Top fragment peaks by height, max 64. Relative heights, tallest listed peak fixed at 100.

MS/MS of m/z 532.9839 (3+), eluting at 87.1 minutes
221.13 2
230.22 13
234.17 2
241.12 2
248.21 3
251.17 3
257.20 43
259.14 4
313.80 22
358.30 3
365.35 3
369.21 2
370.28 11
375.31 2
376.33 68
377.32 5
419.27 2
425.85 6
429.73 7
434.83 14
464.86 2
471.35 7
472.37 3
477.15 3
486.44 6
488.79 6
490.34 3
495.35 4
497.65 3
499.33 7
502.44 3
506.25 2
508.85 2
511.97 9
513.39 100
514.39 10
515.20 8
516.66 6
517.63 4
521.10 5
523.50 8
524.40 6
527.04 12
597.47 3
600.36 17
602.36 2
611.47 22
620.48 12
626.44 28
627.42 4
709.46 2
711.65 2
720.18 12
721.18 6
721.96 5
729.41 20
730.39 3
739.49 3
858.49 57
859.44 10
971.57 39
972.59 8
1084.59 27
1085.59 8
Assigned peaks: 376.33 y1 | 513.39 y2 | 257.20 y2^2+ | 626.44 y3 | 313.80 y3^2+ | 739.49 y4 | 370.28 y4^2+ | 434.83 y5^2+ | 499.33 y6^2+ | 620.48 y8^2+ | 471.35 b2 | 600.36 b3 | 729.41 b4 | 365.35 b4^2+ | 858.49 b5 | 429.73 b5^2+ | 971.57 b6 | 486.44 b6^2+ | 1084.59 b7 | 495.35 y2-18 | 611.47 b8^2+ or y8-18^2+ | 527.04 precursor-18^3+ | 377.32 y1 isotope | 472.37 b2 isotope | 514.39 y2 isotope | 627.42 y3 isotope | 730.39 b4 isotope | 859.44 b5 isotope | 972.59 b6 isotope | 1085.59 b7 isotope
First choice: [TMT6plex]-QIEEEILHK[TMT6plex] - very strong
Modified residues: a TMT 6/10/11-plex tag on the N-terminus and a TMT 6/10/11-plex tag on K9 | Molecular formula: C66[13C]8H123N15[15N]2O21 | Matched intensity: 80% | Bond coverage: 8 of 8 | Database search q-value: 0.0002 | From protein: Structural maintenance of chromosomes protein 1B (SMC1B, Q8NDV3) | Location: 353-361 | Species: Homo sapiens | Order taken from the database: none

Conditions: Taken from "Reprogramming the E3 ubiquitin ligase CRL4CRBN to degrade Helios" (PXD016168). organism=Homo sapiens. Conditions of this sample: run type: fraction series; strain: Jurkat; material: cells; health: T-cell acute lymphoblastic leukemia cell line; time: 4 hours; tmt channels: vehicle (DMSO) x3, ALV1 1 µM, ALV2 1 µM; fraction: 7. Digestion enzyme: trypsin. Note that the data were acquired on Orbitrap Fusion Lumos with CID fragmentation. Fragments were measured at unit resolution, so match them within 0.5 m/z.